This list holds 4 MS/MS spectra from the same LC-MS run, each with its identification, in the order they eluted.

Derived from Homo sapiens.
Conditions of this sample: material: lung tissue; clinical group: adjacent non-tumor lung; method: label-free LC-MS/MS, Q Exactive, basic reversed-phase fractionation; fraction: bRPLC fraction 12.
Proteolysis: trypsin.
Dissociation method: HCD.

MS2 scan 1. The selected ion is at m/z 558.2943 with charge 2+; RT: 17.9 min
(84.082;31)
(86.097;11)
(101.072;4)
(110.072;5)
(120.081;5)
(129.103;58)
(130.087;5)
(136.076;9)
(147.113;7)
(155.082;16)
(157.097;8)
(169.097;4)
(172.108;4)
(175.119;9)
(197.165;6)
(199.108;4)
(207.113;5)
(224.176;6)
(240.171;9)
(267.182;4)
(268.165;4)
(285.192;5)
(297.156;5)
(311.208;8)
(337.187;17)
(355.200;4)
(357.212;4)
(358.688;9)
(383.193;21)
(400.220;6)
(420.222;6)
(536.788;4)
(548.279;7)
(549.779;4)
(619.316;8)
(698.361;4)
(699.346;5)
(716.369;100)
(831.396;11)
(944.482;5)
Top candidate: (carb)-KLDPAQSASR [secure]
Precursor error: +0.9 ppm; Explained intensity: 60%; Protein: Spectrin alpha chain, non-erythrocytic 1 (SPTAN1, Q13813); Position in protein: 1023-1032; Taxon: Homo sapiens; Neutral mass: 1114.574 Da
Annotated peaks: y1 175.12, y4 420.22, y5 548.28, y6 619.32, y7 716.37, y7 2+ 358.69, y8 831.40, y9 944.48, b1 172.11, b2 285.19, b3 400.22, y7-H2O 698.36, y7-NH3 699.35, b2-H2O 267.18, b2-NH3 268.17, b3-NH3 383.19, prec-NH3 2+ 549.78, internal PA 169.10, internal PAQ 297.16, immonium K-NH3 84.08, immonium L/I 86.10, immonium Q 101.07

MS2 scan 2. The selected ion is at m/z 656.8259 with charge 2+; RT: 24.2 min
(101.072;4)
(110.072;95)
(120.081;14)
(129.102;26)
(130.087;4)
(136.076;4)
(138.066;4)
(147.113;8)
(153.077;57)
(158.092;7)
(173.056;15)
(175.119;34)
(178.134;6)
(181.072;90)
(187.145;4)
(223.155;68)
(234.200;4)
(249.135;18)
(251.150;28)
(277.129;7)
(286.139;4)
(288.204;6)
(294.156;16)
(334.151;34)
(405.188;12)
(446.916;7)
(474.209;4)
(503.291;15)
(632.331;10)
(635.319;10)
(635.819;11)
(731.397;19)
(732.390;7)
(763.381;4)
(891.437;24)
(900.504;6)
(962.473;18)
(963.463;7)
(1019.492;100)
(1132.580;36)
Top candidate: (carb)-HIGAC(cam)VENTLR [secure]
Precursor error: +1.4 ppm; Explained intensity: 62%; Protein: Phospholipid-transporting ATPase ABCA3 (ABCA3, Q99758); Position in protein: 1490-1500; Taxon: Homo sapiens; Neutral mass: 1311.637 Da
Annotated peaks: y1 175.12, y2 288.20, y4 503.29, y5 632.33, y6 731.40, y7 891.44, y8 962.47, y9 1019.49, y10 1132.58, b1 181.07, b2 294.16, y1-NH3 158.09, a1 153.08, immonium H 110.07

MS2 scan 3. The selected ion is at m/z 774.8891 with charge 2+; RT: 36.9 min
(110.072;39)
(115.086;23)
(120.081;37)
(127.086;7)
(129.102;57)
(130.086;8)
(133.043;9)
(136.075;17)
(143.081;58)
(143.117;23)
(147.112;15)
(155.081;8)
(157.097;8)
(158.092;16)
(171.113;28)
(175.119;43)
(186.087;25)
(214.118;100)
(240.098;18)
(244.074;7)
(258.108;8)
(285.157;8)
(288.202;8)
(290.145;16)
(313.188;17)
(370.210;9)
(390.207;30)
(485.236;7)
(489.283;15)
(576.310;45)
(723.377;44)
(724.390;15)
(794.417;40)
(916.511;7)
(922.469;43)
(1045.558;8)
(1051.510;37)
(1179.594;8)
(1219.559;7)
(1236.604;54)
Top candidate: (carb)-VAVGQEQAFSVNTR [secure]
Precursor error: -3.6 ppm; Explained intensity: 82%; Protein: Filamin-C (FLNC, Q14315); Position in protein: 978-991; Taxon: Homo sapiens; Neutral mass: 1547.764 Da
Annotated peaks: y1 175.12, y3 390.21, y4 489.28, y5 576.31, y6 723.38, y7 794.42, y8 922.47, y9 1051.51, y10 1179.59, y11 1236.60, b1 143.08, b2 214.12, b3 313.19, b4 370.21, y1-NH3 158.09, y11-NH3 1219.56, a1 115.09, internal VG-CO 129.10, internal AV-CO 143.12, internal VG 157.10, internal AV 171.11, internal GQ 186.09, internal QE-H2O 240.10, internal QE 258.11, internal VGQ 285.16, immonium F 120.08

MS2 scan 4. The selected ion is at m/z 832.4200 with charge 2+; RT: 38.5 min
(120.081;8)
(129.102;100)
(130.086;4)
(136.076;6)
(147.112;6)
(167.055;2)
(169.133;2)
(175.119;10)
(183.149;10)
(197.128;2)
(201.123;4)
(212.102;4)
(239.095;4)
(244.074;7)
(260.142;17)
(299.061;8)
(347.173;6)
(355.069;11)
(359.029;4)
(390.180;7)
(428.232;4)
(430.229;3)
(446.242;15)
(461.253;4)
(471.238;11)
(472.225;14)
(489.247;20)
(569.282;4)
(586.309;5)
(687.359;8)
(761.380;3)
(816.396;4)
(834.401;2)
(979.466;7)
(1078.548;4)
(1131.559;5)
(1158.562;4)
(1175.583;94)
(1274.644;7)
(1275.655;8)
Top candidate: (carb)-SMKVPVYETPAGWR [secure]
Precursor error: +4.0 ppm; Explained intensity: 55%; Protein: Phosphoglucomutase-like protein 5 (PGM5, Q15124); Position in protein: 352-365; Taxon: Homo sapiens; Neutral mass: 1662.825 Da
Annotated peaks: y1 175.12, y6 687.36, y7 816.40, y8 979.47, y9 1078.55, y11 1274.64, b3 390.18, b4 489.25, b5 586.31, b10 1175.58, b2-H2O 244.07, b4-H2O 471.24, b4-NH3 472.23, b5-NH3 569.28, b10-NH3 1158.56, a4 461.25, internal VP-CO 169.13, internal VP 197.13, internal MK 260.14, immonium Y 136.08, y11 isotope 1275.66